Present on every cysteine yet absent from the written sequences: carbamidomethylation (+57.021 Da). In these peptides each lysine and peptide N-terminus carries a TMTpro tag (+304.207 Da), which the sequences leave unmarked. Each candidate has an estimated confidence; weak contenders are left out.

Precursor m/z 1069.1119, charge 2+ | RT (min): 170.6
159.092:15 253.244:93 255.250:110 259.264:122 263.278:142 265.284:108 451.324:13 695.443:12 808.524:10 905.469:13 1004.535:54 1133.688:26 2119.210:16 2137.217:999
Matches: {"LDEGWVPLDIMIK": "high"}
Mods: only the fixed ones
Chemical formula: C87[13C]14H163N17[15N]4O26S
Monoisotopic mass: 2136.2150 Da
Mass error: -2.7 ppm
Explained intensity: 66%
Backbone bonds with an ion: 5 of 12
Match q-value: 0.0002
Protein match: Lupus La protein homolog (Ssb, G3GU92)
Taxon: Cricetulus griseus
Labelled peaks: 159.092 Imm-W | 451.324 y1 | 695.443 y3 | 808.524 y4 | 905.469 b5 | 1004.535 b6 | 1133.688 y7 | 2137.217 precursor

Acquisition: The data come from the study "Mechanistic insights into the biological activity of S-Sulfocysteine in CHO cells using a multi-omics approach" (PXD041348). The sample under study is from Cricetulus griseus. Sample details: run type: fraction series; strain: CHO-K1 GS; material: cells; extract: tryptic peptides, high pH reversed-phase fraction; fraction: fraction 3. Proteolysis: trypsin. Instrument for these spectra: timsTOF Pro.